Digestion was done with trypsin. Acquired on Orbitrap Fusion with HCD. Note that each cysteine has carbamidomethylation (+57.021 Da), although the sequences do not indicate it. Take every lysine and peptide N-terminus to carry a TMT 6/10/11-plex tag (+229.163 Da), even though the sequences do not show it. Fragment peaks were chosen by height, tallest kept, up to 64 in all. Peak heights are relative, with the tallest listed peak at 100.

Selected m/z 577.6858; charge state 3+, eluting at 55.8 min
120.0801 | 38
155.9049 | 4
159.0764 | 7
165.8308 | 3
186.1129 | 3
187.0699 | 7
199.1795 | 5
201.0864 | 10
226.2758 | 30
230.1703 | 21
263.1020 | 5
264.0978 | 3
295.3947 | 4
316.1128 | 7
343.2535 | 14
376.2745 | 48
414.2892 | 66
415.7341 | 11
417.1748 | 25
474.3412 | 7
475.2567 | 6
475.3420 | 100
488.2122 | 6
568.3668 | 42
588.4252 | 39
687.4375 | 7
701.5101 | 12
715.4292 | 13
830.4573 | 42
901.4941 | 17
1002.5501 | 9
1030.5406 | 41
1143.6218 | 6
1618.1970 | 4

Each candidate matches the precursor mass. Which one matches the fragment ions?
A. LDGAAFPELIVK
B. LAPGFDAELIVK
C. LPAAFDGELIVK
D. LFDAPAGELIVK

The answer is B. The matched b and y ions number 8 for A, 12 for B, 8 for C and 8 for D.

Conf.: 0.99
Peak annotations:
mz,ion
376.2745,y1 +K
475.3420,y2 +V
588.4252,y3 +I
701.5101,y4 +L
343.2535,b1 +L
414.2892,b2 +A
568.3668,b4 +PG
715.4292,b5 +F
830.4573,b6 +D
901.4941,b7 +A
1030.5406,b8 +E
1143.6218,b9 +L
687.4375,a5
159.0764,internal-DA-CO
187.0699,internal-DA
201.0864,internal-AE
263.1020,internal-FD
316.1128,internal-DAE
417.1748,internal-PGFD
488.2122,internal-PGFDA
120.0801,imm(F)
230.1703,tag ion